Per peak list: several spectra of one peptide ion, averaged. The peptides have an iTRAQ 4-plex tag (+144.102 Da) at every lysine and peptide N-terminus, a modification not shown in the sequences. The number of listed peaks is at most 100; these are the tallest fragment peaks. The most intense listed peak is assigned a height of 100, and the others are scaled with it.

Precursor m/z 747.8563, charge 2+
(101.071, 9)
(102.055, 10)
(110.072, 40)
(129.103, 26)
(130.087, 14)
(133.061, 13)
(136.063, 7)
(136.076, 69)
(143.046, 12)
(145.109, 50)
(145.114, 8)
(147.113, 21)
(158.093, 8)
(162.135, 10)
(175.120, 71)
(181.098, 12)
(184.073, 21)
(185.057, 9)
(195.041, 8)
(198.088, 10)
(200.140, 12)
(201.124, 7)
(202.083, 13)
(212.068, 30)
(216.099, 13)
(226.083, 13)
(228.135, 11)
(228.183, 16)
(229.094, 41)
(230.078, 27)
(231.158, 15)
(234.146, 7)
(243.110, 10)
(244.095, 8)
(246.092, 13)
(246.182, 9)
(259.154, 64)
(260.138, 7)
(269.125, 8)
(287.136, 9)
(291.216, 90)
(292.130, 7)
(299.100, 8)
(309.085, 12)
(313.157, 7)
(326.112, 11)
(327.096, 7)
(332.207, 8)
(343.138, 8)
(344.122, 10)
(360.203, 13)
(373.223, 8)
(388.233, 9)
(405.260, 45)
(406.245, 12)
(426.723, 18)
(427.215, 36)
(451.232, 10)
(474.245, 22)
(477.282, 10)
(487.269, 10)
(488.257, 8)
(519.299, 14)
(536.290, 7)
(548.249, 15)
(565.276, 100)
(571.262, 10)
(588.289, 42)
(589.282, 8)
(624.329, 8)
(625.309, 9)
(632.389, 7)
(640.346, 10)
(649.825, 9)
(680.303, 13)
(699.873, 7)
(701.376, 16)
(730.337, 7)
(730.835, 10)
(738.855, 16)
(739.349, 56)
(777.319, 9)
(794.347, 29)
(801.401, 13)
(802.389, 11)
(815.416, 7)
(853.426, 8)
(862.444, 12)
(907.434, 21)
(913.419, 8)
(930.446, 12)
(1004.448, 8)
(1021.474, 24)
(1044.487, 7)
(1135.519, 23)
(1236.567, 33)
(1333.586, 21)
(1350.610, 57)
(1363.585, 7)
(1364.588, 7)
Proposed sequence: NTNNLNDNFER - very high
Chemical formula: C58[13C]3H95N20[15N]O23; Calculated mass: 1493.6981 Da; Explained intensity: 41%; Bonds covered: 9 of 10; Stretches of unproven order: F9-E10
Annotated peaks: imm. E = 102.055, whole tag = 145.109, y1-NH3 = 158.093, y1 = 175.120, a1 = 231.158, b1 = 259.154, y2-NH3 = 287.136, a2 = 332.207, internal NDN = 344.122, b2 = 360.203, y3 = 451.232, b3 = 474.245, y4-NH3 = 548.249, y4 = 565.276, b4-NH3 = 571.262, b4 = 588.289, y5 = 680.303, b5 = 701.376, parent-H2O(2+) = 738.855, parent-NH3(2+) = 739.349, y6-NH3 = 777.319, y6 = 794.347, b6 = 815.416, y7 = 907.434, b7-NH3 = 913.419, b7 = 930.446, y8-NH3 = 1004.448, y8 = 1021.474, b8 = 1044.487, y9 = 1135.519, y10 = 1236.567

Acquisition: Source species: Plasmodium falciparum. Fragmentation was carried out by HCD.